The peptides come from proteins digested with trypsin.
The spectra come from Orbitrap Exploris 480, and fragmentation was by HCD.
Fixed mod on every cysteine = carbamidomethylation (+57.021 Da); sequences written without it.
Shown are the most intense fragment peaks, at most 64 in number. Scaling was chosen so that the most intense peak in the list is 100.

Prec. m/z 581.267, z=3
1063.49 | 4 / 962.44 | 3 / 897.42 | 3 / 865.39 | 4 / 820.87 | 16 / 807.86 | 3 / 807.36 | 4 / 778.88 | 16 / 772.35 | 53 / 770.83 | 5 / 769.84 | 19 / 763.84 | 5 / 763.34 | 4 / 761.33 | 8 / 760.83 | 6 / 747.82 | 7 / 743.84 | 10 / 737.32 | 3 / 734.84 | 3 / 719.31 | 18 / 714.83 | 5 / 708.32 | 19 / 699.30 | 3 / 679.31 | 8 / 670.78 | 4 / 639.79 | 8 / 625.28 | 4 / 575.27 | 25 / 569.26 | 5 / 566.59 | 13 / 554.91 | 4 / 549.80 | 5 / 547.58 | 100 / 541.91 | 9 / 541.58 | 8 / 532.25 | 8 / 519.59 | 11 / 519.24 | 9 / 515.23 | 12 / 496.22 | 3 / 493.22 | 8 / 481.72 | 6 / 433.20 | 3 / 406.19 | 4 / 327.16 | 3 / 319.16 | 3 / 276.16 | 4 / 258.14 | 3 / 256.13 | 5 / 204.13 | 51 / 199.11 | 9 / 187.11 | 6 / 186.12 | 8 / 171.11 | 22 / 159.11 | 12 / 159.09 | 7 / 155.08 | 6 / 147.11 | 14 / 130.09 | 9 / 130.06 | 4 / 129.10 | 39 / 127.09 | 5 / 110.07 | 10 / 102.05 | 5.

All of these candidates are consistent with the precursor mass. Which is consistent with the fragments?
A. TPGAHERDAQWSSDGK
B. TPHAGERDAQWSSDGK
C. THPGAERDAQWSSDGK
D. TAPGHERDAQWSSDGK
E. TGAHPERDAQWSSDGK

TPGAHERDAQWSSDGK, candidate A. Series b and y, matched ions: 20 for A, 16 for B, 14 for C, 16 for D and 14 for E.

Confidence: 99%
What each peak is: immonium E 102.05, immonium H 110.07, internal PG-CO 127.09, y1-H2O 129.10, y1-NH3 130.09, y1 147.11, internal PG 155.08, immonium W 159.09, a2 171.11, y2-H2O 186.12, y2-NH3 187.11, b2 199.11, y2 204.13, b3 256.13, y3 319.16, b4 327.16, y4 406.19, y5 493.22, y14+++ 515.23, b10++ 532.25, y15+++ 547.58, y10++ 575.27, b11++ 625.28, y11++ 639.79, y6 679.31, y12++ 708.32, y13-H2O++ 734.84, y13++ 743.84, b14-H2O++ 760.83, b14-NH3++ 761.33, y14-H2O++ 763.34, y14-NH3++ 763.84, b14++ 769.84, y14++ 772.35, y7 807.36, y15++ 820.87, b10 1063.49